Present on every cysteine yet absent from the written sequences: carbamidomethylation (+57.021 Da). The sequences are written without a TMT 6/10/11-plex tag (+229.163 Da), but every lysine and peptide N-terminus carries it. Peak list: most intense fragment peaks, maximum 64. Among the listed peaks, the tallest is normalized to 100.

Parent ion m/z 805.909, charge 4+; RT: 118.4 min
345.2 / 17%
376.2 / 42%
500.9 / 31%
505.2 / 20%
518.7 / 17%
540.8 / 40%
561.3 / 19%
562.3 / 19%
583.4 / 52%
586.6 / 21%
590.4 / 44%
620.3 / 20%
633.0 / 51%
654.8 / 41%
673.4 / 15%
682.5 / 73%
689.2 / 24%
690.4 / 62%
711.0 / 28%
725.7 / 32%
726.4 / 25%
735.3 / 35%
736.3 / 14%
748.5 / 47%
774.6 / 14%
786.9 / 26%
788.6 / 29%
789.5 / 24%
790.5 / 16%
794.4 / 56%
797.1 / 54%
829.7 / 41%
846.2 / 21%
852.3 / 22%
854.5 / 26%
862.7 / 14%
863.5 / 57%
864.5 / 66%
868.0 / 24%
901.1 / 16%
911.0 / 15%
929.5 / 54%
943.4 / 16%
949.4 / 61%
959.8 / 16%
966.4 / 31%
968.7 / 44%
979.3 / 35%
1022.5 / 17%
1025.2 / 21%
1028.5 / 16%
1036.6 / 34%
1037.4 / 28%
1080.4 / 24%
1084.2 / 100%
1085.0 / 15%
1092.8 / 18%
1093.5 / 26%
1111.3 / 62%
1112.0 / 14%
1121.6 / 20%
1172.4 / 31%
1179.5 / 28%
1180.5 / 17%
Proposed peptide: DGRDHIIEVVGSSMPLIGDHQDEDK
Reliability: 99%
Calculated monoisotopic mass: 3219.6236 Da
Cleavages seen: 16 of 24
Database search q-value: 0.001
Protein: Synapsin-1 (SYN1, P17600)
Species: Homo sapiens
Order taken from the database: G2-D4, H5-I7, S12-M14, P15-L16, G18-D19
Peak assignments:
345.2 / 17% [b1+]
376.2 / 42% [y1+]
500.9 / 31% [y6++]
505.2 / 20% [none]
518.7 / 17% [b7++]
540.8 / 40% [none]
561.3 / 19% [none]
562.3 / 19% [none]
583.4 / 52% [b8++]
586.6 / 21% [none]
590.4 / 44% [none]
620.3 / 20% [y3+]
633.0 / 51% [b9++]
654.8 / 41% [none]
673.4 / 15% [b4+]
682.5 / 73% [b10++]
689.2 / 24% [none]
690.4 / 62% [none]
711.0 / 28% [b11++]
725.7 / 32% [none]
726.4 / 25% [none]
735.3 / 35% [y4+]
736.3 / 14% [y4+ isotope]
748.5 / 47% [y11++]
774.6 / 14% [none]
786.9 / 26% [b20+++]
788.6 / 29% [none]
789.5 / 24% [none]
790.5 / 16% [none]
794.4 / 56% [none]
797.1 / 54% [none]
829.7 / 41% [b21+++]
846.2 / 21% [none]
852.3 / 22% [none]
854.5 / 26% [b14-H2O++]
862.7 / 14% [none]
863.5 / 57% [y5+ or b14++]
864.5 / 66% [none]
868.0 / 24% [b22+++]
901.1 / 16% [y14++]
911.0 / 15% [b23+++]
929.5 / 54% [y15++]
943.4 / 16% [none]
949.4 / 61% [b24+++]
959.8 / 16% [none]
966.4 / 31% [none]
968.7 / 44% [b16++]
979.3 / 35% [y16++]
1022.5 / 17% [none]
1025.2 / 21% [b17++]
1028.5 / 16% [y17++]
1036.6 / 34% [b7+]
1037.4 / 28% [b7+ isotope]
1080.4 / 24% [none]
1084.2 / 100% [none]
1085.0 / 15% [none]
1092.8 / 18% [none]
1093.5 / 26% [y18++]
1111.3 / 62% [b19++]
1112.0 / 14% [none]
1121.6 / 20% [none]
1172.4 / 31% [y8+]
1179.5 / 28% [b20++]
1180.5 / 17% [none]

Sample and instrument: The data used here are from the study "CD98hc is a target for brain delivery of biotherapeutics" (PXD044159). Origin (species): Homo sapiens. Brain capillaries lysed in DDM buffer, sonicated, reduced/alkylated, TCA-precipitated, LysC/trypsin digested, TMT 10-plex labelled, pooled, high-pH reversed-phase fractionated into 8 fractions; LC-MS2/MS3 on Orbitrap Fusion. Protease: trypsin. The mass spectrometer used was Orbitrap Fusion, with CID as the fragmentation method. Fragment tolerance: 0.5 m/z.